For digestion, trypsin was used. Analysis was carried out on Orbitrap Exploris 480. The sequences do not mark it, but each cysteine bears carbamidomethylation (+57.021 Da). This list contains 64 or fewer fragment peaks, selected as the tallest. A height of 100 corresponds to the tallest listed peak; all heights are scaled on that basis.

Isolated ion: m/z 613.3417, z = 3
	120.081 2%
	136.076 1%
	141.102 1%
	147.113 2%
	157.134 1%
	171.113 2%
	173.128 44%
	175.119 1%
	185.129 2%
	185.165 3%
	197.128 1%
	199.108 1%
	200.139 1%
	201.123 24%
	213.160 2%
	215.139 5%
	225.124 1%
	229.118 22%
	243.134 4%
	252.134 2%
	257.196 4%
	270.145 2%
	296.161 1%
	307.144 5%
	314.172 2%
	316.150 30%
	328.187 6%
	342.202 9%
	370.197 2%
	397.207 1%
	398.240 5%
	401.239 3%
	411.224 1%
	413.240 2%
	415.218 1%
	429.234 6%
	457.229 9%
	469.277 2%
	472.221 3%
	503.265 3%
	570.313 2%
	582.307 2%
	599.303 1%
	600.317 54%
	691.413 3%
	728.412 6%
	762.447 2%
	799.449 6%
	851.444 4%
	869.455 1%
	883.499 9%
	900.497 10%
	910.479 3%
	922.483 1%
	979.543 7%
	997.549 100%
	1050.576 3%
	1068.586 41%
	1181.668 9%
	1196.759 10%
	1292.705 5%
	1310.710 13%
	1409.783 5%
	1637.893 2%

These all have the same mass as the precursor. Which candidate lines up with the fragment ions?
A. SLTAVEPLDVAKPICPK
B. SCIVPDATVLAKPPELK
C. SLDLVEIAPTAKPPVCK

C fits best. The counts of b and y ions that match are 3 for A, 1 for B and 17 for C.

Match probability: 0.99
Explained peaks: 997.549: y9; 600.317: y5; 173.128: a2; 1068.586: y10; 316.150: b3; 201.123: b2; 229.118: int. LD; 1310.710: y12; 900.497: y8; 457.229: int. DLVE; 342.202: int. LDL; 1181.668: y11; 979.543: y9-H2O; 728.412: y6; 799.449: y7; 429.234: b4; 328.187: int. DLV; 215.139: int. EI-CO; 1292.705: y12-H2O; 1409.783: y13; 307.144: y2; 398.240: int. PTAK; 243.134: int. EI; 401.239: a4; 1050.576: y10-H2O; 185.165: int. LV-CO; 503.265: y4; 147.113: y1; 213.160: int. LV; 413.240: int. VEIA; 1637.893: y15; 270.145: int. APT; 314.172: int. EIA; 171.113: int. PT-CO; 252.134: y4 2+; 185.129: int. IA; 200.139: int. AK; 197.128: int. PV; 199.108: int. PT; 411.224: b4-H2O; 296.161: int. EIA-H2O; 157.134: int. IA-CO; 225.124: int. EI-H2O